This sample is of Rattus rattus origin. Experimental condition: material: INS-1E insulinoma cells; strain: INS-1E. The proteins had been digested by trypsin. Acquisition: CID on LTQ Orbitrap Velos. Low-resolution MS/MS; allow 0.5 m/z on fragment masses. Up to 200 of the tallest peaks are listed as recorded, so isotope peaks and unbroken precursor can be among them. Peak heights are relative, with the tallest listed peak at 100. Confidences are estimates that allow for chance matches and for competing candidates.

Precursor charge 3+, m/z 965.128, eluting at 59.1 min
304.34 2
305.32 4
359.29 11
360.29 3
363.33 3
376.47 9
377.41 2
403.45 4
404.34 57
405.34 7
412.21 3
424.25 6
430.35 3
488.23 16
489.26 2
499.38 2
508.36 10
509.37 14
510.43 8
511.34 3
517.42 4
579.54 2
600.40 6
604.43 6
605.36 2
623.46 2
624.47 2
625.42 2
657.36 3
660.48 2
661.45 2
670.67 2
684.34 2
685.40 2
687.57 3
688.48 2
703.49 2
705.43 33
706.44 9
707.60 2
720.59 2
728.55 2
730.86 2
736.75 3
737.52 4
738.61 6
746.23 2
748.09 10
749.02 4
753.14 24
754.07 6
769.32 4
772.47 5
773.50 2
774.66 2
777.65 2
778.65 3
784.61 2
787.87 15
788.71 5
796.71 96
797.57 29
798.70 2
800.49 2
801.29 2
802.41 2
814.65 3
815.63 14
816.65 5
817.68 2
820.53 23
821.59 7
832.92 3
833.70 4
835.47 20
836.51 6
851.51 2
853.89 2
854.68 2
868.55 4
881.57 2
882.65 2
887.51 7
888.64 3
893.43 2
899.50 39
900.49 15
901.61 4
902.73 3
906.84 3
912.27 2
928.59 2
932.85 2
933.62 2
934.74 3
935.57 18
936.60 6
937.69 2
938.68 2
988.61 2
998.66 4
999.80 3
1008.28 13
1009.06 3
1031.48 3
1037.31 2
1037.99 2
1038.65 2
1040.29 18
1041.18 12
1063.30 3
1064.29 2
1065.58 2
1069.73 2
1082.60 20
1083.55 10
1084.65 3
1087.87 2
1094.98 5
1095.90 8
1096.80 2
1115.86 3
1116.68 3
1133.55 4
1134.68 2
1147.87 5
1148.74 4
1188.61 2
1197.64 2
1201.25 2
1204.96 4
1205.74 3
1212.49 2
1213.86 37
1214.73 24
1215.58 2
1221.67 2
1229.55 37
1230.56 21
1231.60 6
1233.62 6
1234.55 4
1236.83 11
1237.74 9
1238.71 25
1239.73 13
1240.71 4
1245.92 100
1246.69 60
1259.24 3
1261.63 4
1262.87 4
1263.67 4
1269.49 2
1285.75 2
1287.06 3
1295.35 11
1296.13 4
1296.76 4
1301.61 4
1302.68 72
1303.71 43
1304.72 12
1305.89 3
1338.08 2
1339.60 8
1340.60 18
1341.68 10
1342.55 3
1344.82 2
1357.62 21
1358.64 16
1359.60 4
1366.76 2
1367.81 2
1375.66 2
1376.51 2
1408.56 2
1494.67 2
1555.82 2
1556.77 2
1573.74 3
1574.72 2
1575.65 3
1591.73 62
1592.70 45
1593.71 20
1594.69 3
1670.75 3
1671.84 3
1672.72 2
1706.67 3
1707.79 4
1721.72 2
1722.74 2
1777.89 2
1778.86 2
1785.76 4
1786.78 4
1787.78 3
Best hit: [iTRAQ8plex]-VPVSQPGM[Oxidation]ADPHQFFDDTSSAPSR
Conf.: 99%
Not ruled out: nothing close
Modifications: an iTRAQ 8-plex tag on the N-terminus and oxidation on M8
Elemental formula: C118[13C]7H189N34[15N]O42S
Calculated mass: 2892.3655 Da
Intensity explained: 50%
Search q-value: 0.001
Order not shown by the fragments: P2-V3, P6-M8, A9-D10, P22-R24
Fragment ions: 359.29 -> y3; 430.35 -> y4; 517.42 -> y5; 604.43 -> y6; 705.43 -> y7; 820.53 -> y8; 935.57 -> y9; 1082.60 -> y10; 1229.55 -> y11; 1357.62 -> y12; 748.09 -> y13++; 1591.73 -> y14; 796.71 -> y14++; 1777.89 -> y16; 1040.29 -> y19++; 1245.92 -> y23++; 404.34 -> b1; 600.40 -> b3; 687.57 -> b4; 815.63 -> b5; 1116.68 -> b8; 1302.68 -> b10; 802.41 -> y8-H2O; 1339.60 -> y12-H2O; 1340.60 -> y12-NH3; 1236.83 -> y23-H2O++; 360.29 -> y3 iso1; 405.34 -> b1 iso1; 605.36 -> y6 iso1; 688.48 -> b4 iso1; 706.44 -> y7 iso1; 816.65 -> b5 iso1; 821.59 -> y8 iso1; 936.60 -> y9 iso1; 1083.55 -> y10 iso1; 1230.56 -> y11 iso1; 1303.71 -> b10 iso1; 1341.68 -> y12-NH3 iso1; 1358.64 -> y12 iso1; 1592.70 -> y14 iso1; 1778.86 -> y16 iso1